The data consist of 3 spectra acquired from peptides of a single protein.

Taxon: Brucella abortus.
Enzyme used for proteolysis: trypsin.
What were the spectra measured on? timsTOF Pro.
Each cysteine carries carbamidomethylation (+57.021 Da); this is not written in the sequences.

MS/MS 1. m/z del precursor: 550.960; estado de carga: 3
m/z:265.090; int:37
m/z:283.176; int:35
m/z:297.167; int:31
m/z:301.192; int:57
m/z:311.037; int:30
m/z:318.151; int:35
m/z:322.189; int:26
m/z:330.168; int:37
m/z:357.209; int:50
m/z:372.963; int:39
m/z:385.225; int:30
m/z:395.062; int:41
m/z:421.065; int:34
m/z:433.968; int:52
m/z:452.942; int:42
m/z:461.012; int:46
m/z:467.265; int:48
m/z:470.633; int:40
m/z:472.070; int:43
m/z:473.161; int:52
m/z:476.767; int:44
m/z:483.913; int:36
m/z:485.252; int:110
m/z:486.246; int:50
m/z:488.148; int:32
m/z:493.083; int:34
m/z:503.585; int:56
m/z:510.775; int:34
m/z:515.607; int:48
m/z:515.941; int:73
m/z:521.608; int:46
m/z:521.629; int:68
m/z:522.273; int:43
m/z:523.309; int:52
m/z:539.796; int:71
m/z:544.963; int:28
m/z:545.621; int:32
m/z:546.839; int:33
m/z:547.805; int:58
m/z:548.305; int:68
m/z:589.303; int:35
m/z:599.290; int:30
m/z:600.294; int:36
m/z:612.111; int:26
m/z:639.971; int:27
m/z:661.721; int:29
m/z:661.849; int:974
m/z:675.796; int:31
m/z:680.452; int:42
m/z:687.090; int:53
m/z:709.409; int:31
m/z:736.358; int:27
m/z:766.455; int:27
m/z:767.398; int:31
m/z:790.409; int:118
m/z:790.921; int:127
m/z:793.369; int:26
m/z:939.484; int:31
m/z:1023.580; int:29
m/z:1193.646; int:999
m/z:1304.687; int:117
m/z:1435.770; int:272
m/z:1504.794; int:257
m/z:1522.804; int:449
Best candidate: AGSLEVRPLQDYFR (confident, 99%)
Ion assignments: 322.189 y2 | 330.168 internal SLE | 485.252 y3 | 661.849 y10++ | 790.409 y13++ | 1193.646 y9 | 1304.687 y10-H2O | 1435.770 y11 | 1504.794 y12-H2O | 1522.804 y12

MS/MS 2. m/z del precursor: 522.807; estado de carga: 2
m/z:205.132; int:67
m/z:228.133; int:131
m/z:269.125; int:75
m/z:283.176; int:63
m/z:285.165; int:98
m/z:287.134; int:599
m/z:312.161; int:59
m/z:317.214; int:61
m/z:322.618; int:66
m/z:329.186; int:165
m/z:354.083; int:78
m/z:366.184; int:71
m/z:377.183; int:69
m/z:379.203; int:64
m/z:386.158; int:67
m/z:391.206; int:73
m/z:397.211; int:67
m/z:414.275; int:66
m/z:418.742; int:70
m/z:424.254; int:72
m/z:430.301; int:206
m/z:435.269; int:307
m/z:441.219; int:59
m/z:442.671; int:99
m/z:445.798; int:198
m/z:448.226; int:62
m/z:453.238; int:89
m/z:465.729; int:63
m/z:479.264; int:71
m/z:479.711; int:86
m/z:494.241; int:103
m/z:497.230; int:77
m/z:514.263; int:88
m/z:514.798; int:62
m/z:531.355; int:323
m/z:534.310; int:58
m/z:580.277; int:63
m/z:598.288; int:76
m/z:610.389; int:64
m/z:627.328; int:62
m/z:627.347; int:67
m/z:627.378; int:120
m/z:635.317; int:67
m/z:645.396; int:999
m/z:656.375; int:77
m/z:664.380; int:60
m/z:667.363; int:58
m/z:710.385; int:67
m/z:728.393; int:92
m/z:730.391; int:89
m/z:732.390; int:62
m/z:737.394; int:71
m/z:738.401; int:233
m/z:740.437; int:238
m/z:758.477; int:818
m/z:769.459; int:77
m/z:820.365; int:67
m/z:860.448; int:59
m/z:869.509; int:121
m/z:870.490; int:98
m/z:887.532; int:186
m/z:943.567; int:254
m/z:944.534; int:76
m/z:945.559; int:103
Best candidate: TGQINTLLGK (confident, 99%)
Ion assignments: 228.133 internal IN | 269.125 b3-H2O | 287.134 b3 | 317.214 y3 | 430.301 y4 | 497.230 b5-NH3 | 514.263 b5 | 531.355 y5 | 598.288 b6-NH3 | 627.378 y6-H2O | 645.396 y6 | 710.385 b7-H2O | 728.393 b7 | 758.477 y7 | 869.509 y8-NH3 | 943.567 y9

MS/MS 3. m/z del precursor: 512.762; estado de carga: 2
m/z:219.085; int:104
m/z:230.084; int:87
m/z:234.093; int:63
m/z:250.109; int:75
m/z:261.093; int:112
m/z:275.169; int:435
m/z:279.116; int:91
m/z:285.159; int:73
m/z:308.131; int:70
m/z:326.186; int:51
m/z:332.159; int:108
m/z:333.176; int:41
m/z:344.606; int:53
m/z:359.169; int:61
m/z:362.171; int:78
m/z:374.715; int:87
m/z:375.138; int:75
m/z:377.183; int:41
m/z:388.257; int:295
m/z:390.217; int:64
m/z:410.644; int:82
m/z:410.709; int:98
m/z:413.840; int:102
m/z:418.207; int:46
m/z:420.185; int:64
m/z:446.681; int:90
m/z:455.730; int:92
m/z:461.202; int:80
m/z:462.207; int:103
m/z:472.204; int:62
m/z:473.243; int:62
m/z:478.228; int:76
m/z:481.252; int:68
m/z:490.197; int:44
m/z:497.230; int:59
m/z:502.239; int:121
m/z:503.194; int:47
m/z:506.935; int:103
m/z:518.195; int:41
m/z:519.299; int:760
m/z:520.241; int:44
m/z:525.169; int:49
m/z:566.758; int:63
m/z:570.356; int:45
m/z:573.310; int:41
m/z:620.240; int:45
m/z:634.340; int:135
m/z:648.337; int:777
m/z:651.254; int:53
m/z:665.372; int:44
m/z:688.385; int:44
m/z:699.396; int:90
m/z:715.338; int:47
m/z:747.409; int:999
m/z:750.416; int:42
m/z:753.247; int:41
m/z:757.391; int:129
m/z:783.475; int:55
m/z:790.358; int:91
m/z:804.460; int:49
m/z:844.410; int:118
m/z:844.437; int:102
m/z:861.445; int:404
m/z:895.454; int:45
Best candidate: YNVEMIGAK (confident, 99%)
Ion assignments: 261.093 internal EM | 275.169 y3 | 359.169 b3-H2O | 377.183 b3 | 388.257 y4 | 473.243 internal VEMI | 519.299 y5 | 620.240 b5-NH3 | 648.337 y6 | 747.409 y7 | 790.358 b7-NH3 | 844.410 y8-NH3 | 861.445 y8

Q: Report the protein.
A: Carbamoyl phosphate synthase large chain (carB, Q57C24).

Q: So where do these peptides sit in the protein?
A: YNVEMIGAK (111-119), TGQINTLLGK (822-831), AGSLEVRPLQDYFR (1148-1161).

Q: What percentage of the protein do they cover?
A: Sequence coverage is 3% (33 of 1162 residues).